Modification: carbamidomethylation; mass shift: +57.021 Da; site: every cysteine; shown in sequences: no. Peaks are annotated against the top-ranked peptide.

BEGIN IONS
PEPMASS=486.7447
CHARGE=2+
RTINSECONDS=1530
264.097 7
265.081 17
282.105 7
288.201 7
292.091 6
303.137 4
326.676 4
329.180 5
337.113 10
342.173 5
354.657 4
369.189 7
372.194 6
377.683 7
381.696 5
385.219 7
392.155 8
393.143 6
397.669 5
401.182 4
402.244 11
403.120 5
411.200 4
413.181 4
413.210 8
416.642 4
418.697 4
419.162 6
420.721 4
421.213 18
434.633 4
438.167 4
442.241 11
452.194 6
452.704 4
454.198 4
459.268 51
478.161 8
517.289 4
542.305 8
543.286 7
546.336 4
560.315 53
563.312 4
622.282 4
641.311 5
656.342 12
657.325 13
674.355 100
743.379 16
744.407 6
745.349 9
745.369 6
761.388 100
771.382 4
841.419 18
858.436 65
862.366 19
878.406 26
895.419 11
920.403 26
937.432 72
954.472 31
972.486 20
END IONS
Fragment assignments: 288.201 y2, 402.244 y3, 459.268 y4, 560.315 y5, 674.355 y6, 761.388 y7, 858.436 y8, 413.181 b4, 385.219 y3-NH3, 442.241 y4-NH3, 542.305 y5-H2O, 543.286 y5-NH3, 656.342 y6-H2O, 657.325 y6-NH3, 743.379 y7-H2O, 372.194 y7-H2O^2, 841.419 y8-NH3, 420.721 y8-H2O^2, 421.213 y8-NH3^2, 282.105 b3-NH3, 972.486 precursor
Suggested sequence: NPSNTGNLR
P(correct): 95%
Competing matches: NPSNTGNIR (5%)
The sequence fits with Ile and with Leu.
Formula: C38H65N15O15
Theoretical neutral mass: 971.4785 Da
Precursor error: -3.7 ppm
Neutral mass: 971.475 Da
Order taken from the database: L8-R9

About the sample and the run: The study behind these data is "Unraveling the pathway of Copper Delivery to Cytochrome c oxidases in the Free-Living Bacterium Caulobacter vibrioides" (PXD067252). Origin (species): Caulobacter vibrioides NA1000. Sample conditions: strain: NA1000; material: whole cells. The digesting enzyme was trypsin. Instrument of acquisition: timsTOF Pro.